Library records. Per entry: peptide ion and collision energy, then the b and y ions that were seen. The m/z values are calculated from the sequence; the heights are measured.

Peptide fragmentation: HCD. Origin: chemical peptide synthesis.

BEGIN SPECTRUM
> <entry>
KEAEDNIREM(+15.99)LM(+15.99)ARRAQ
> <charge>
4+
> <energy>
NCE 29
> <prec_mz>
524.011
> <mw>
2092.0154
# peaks
655.647|100 [y16+++]
612.633|78 [y15+++]
507.598|22 [y12+++]
588.954|9 [y14+++]
649.656|9 [b16+++]
147.076|4 [y1]
504.758|4 [y8++]
545.940|4 [y13+++]
573.251|4 [b5]
END SPECTRUM

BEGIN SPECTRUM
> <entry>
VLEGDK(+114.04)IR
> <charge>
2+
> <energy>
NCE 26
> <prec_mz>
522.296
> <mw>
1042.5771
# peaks
831.432|100 [y6]
702.389|40 [y5]
213.160|36 [b2]
472.762|21 [y7++]
944.516|14 [y7]
416.220|10 [y6++]
530.341|5 [y3]
175.119|4 [y1]
342.202|4 [b3]
378.698|4 [b6++]
645.368|4 [y4]
288.203|2 [y2]
869.473|2 [b7]
514.251|1 [b5]
END SPECTRUM

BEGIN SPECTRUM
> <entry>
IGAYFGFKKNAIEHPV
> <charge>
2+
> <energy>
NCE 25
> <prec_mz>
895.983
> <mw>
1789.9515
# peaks
788.917|100 [b14++]
215.139|33 [y2]
775.412|28 [y13++]
352.198|16 [y3]
837.444|11 [b15++]
693.880|9 [y12++]
907.500|9 [y8]
1239.684|7 [y11]
1439.768|7 [b13]
1576.827|7 [b14]
481.241|5 [y4]
779.405|5 [y7]
1310.726|5 [b12]
242.150|4 [b3]
552.282|4 [b5]
839.441|4 [y15++]
1197.641|4 [b11]
171.113|2 [b2]
405.213|2 [b4]
594.325|2 [y5]
620.346|2 [y11++]
665.362|2 [y6]
756.372|2 [b7]
810.930|2 [y14++]
884.466|2 [b8]
1012.561|2 [b9]
1182.663|2 [y10]
1386.753|2 [y12]
END SPECTRUM

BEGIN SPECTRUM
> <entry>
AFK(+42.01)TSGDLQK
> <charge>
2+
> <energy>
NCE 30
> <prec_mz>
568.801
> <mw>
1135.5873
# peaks
748.384|100 [y7]
918.489|51 [y8]
647.336|39 [y6]
389.218|36 [b3]
459.748|35 [y8++]
219.113|16 [b2]
533.282|16 [y9++]
560.304|14 [y5]
147.113|8 [y1]
388.255|8 [y3]
275.171|6 [y2]
490.266|4 [b4]
503.282|2 [y4]
END SPECTRUM

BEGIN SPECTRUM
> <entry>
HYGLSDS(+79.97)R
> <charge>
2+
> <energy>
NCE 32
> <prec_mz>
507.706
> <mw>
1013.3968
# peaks
301.130|100 [b2]
714.282|13 [y6]
175.119|11 [y1]
471.235|10 [b4]
877.345|8 [y7]
673.294|6 [b6]
358.151|5 [b3]
342.117|2 [y2]
329.134|1 [y5++]
END SPECTRUM

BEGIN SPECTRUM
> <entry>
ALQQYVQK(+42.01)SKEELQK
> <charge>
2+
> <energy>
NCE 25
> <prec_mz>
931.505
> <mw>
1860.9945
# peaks
839.444|100 [y13++]
1258.700|69 [y10]
775.415|54 [y12++]
1159.632|51 [y9]
1031.573|50 [y8]
861.468|49 [y7]
604.309|37 [b5]
1587.838|37 [b13]
275.171|36 [y2]
1549.822|36 [y12]
517.298|30 [y4]
1474.754|30 [b12]
737.880|28 [b12++]
858.452|28 [b14++]
1001.541|28 [b8]
441.246|26 [b4]
703.377|26 [b6]
831.436|15 [b7]
1421.763|15 [y11]
895.986|14 [y14++]
1345.711|14 [b11]
313.187|12 [b3]
388.255|11 [y3]
794.422|11 [b13++]
END SPECTRUM

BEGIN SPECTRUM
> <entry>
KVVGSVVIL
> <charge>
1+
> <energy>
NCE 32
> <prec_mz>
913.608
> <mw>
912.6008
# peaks
669.429|100 [b7]
570.361|80 [b6]
782.513|69 [b8]
471.293|24 [b5]
327.239|23 [b3]
384.261|8 [b4]
228.171|4 [b2]
245.186|3 [y2]
686.445|3 [y7]
344.254|2 [y3]
END SPECTRUM

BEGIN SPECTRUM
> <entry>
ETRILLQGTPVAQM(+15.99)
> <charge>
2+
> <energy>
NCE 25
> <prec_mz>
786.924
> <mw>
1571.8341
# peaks
561.270|100 [y5]
1012.579|81 [b9]
365.149|65 [y3]
1208.700|51 [b11]
166.053|43 [y1]
294.112|41 [y2]
1279.737|34 [b12]
854.509|30 [b7]
726.451|25 [b6]
613.367|16 [b5]
719.339|13 [y7]
1407.795|13 [b13]
847.398|10 [y8]
500.283|6 [b4]
640.372|6 [b12++]
662.318|6 [y6]
911.531|6 [b8]
960.482|6 [y9]
387.199|5 [b3]
604.854|5 [b11++]
704.401|5 [b13++]
506.793|4 [b9++]
555.319|3 [b10++]
464.217|2 [y4]
1073.566|1 [y10]
END SPECTRUM

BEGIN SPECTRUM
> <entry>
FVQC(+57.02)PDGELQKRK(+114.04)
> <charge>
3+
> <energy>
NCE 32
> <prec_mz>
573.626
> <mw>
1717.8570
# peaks
592.823|100 [y9++]
672.838|56 [y10++]
1184.638|37 [y9]
486.783|27 [y7++]
736.867|19 [y11++]
972.559|18 [y7]
247.144|15 [b2]
544.296|10 [y8++]
786.494|9 [y5]
545.352|8 [y3]
1087.585|8 [y8]
375.203|7 [b3]
417.257|7 [y2]
261.156|3 [y1]
393.751|3 [y5++]
458.272|3 [y6++]
915.537|3 [y6]
1344.669|1 [y10]
END SPECTRUM

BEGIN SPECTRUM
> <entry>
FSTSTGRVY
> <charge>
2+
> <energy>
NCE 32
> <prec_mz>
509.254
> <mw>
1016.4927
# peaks
783.400|100 [y7]
682.352|74 [y6]
870.432|61 [y8]
595.320|43 [y5]
494.272|26 [y4]
235.108|24 [b2]
182.081|8 [y1]
298.164|2 [y5++]
392.203|2 [y7++]
437.251|2 [y3]
737.358|2 [b7]
END SPECTRUM

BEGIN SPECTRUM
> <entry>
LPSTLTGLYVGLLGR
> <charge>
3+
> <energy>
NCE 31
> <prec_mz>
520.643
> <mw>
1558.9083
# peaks
515.330|100 [y5]
614.398|30 [y6]
345.224|15 [y3]
458.309|11 [y4]
783.461|10 [b8]
232.140|9 [y2]
777.462|8 [y7]
175.119|6 [y1]
670.377|4 [b7]
946.524|3 [b9]
211.144|2 [b2]
307.703|2 [y6++]
229.658|1 [y4++]
399.224|1 [b4]
512.308|1 [b5]
END SPECTRUM